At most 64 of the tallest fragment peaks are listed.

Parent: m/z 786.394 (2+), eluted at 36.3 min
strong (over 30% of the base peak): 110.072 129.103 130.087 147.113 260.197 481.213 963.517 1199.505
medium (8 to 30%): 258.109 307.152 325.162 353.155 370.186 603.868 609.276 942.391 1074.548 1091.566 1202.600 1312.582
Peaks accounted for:
m/z 147.113: y1
m/z 260.197: y2
m/z 963.517: y8
m/z 1091.566: y9
m/z 353.155: b4
m/z 481.213: b5
m/z 609.276: b6
m/z 942.391: b9
m/z 1199.505: b11
m/z 1312.582: b12
m/z 129.103: y1-H2O
m/z 130.087: y1-NH3
m/z 1074.548: y9-NH3
m/z 1202.600: y10-NH3
m/z 325.162: a4
m/z 258.109: internal EQ
m/z 110.072: immonium H
Match: GGTHQQGFEQELLK
Certainty: very high
Theoretical neutral mass: 1570.7740 Da; Neutral mass: 1570.773 Da

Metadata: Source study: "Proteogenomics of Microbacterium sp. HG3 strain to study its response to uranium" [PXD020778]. Sampled organism(s): Microbacterium sp. Proteins were separated by SDS-PAGE, gel bands were excised and digested with trypsin, and peptides were analysed by nanoLC-MS/MS with a 180-min gradient on a Q Exactive HF. Sample details: strain: HG3. Protein digestion was performed with trypsin. Instrument = Q Exactive HF.